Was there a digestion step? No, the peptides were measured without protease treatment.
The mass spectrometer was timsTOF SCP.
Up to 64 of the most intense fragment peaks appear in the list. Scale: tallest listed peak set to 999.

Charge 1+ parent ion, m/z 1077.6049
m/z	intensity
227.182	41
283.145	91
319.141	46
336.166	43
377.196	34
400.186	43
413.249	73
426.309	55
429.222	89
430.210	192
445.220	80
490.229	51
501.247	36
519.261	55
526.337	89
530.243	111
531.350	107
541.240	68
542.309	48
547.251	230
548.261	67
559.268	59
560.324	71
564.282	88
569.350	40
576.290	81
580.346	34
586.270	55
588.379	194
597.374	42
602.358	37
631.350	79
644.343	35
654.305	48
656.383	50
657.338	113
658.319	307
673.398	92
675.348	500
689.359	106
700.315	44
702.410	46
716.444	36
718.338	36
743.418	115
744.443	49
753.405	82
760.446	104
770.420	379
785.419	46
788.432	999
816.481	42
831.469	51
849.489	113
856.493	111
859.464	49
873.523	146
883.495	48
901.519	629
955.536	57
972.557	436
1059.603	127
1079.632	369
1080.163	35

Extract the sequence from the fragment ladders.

The precursor ion (m/z 1077.6049, charge 1+) has a neutral mass of 1076.598 Da.

y series | from C-terminus | start H2O + H+ (19.018):
y? 531.350: +512.332 = an open gap
y? 588.379: +57.029 = G
y? 702.410: +114.031 = N
y? 849.489: +147.079 = F
From the last y ion up to MH+: 228.12 = a mass that would fit D + L/I, or E + V

Starting from a proton (1.007), the b series reads from the N-terminus:
b? 490.229: +489.222 = an open gap
b? 547.251: +57.022 = G
b? 675.348: +128.097 = K
b? 788.432: +113.084 = L/I
b? 901.519: +113.087 = L/I
b? 972.557: +71.038 = A
Delta (MH+ - H2O - last b): 87.04 = S

That gives [228.12 Da]FNGKLLAS; these steps do not settle the rest. Leu and Ile weigh the same, so both are written L.

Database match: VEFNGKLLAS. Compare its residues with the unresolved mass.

- VE: calculated 228.111, observed 228.12
Peptide mass: 1076.587 Da (calculated).

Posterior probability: 0.99
Annotated peaks: b7 (788.432); b8 (901.519); b6 (675.348); b9 (972.557); b7-H2O (770.420); b6-NH3 (658.319); b5 (547.251); y6 (588.379); a8 (873.523); prec-H2O (1059.603); b6-H2O (657.338); y8 (849.489); y5 (531.350); a7 (760.446); NGKL internal (413.249); b5 M+1 (548.261); b9-NH3 (955.536); KLLA internal (426.309); a5 (519.261); y8-H2O (831.469); b4 (490.229); b8-H2O (883.495); FNG internal (319.141); y7 (702.410)